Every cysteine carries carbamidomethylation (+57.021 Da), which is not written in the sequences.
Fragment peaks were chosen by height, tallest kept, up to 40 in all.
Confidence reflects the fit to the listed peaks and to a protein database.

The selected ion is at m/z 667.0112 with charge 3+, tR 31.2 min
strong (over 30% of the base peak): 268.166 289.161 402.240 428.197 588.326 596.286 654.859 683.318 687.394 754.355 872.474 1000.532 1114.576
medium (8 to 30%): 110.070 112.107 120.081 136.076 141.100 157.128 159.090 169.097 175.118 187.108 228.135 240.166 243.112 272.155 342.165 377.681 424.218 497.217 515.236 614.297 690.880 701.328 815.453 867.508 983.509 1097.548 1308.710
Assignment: [Delta:H(2)C(2)]-IQCSVSALNQGQVWIGGR
Estimated probability: 0.90
Alternatives: -
Mods: an acetaldehyde adduct on the N-terminus
Error: +0.6 ppm
Share of listed intensity explained: 70%
Protein's organism: Homo sapiens
Peak assignments: y1 +R (175.118) | y3 +GG (289.161) | y5 +WI (588.326) | y6 +V (687.394) | y7 +Q (815.453) | y8 +G (872.474) | y9 +Q (1000.532) | y10 +N (1114.576) | b2 +[Delta:H(2)C(2)]-IQ (268.166) | b3 +C (428.197) | b5 +SV (614.297) | b6 +S (701.328) | y9-NH3 (983.509) | y10-NH3 (1097.548) | b4-H2O (497.217) | b5-H2O (596.286) | b6-H2O (683.318) | b7-H2O (754.355) | SV-H2O internal (169.097) | SV internal (187.108) | LN internal (228.135) | imm. W (159.090)

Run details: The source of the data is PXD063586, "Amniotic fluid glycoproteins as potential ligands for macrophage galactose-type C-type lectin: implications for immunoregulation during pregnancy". The sample comes from Homo sapiens. The sample: material: amniotic fluid. Protein digestion was performed with trypsin. Acquired on Orbitrap Exploris 480.